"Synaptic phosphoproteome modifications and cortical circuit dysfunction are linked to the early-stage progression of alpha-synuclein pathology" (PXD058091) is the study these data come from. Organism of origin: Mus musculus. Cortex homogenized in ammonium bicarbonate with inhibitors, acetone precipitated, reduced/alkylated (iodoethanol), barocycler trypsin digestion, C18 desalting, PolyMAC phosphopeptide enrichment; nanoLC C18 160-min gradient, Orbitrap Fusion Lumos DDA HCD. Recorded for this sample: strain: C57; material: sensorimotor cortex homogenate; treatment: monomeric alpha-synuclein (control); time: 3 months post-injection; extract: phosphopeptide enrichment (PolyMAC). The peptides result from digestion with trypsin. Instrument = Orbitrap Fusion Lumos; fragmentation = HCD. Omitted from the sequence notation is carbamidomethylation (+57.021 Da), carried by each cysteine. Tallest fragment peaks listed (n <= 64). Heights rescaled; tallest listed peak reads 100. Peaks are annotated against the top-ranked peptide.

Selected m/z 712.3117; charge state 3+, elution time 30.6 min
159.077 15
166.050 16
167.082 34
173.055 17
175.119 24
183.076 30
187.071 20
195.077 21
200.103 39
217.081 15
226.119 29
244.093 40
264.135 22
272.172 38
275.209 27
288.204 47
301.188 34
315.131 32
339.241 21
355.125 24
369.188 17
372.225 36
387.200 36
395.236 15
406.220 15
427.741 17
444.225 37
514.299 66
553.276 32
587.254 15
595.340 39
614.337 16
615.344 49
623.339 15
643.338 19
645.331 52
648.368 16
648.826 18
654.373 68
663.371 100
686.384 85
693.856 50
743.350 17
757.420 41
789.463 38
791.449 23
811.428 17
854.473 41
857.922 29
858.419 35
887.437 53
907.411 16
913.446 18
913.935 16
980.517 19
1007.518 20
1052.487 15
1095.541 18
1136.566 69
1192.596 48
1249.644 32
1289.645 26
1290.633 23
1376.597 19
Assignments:
m/z 175.119: y1
m/z 272.172: a3
m/z 288.204: y2
m/z 369.188: b4-H2O
m/z 387.200: b4
m/z 427.741: y8 2+
m/z 514.299: y4
m/z 553.276: b6-H3PO4
m/z 615.344: y5
m/z 645.331: y13-H3PO4 2+
m/z 686.384: y6
m/z 693.856: y14-H3PO4 2+
m/z 757.420: y7
m/z 854.473: y8
m/z 980.517: y10-H3PO4
m/z 1095.541: y11-H3PO4
m/z 1192.596: y12-H3PO4
m/z 1289.645: y13-H3PO4
Assignment: GNKSPS[+79.9663]PPPDGS[+79.9663]PAATPEIR - 0.65; GNKS[+79.9663]PSPPPDGS[+79.9663]PAATPEIR - 0.35
From protein: Myc box-dependent-interacting protein 1 (Bin1, O08539)
Taxon: Mus musculus
Precursor neutral mass: 2133.913 Da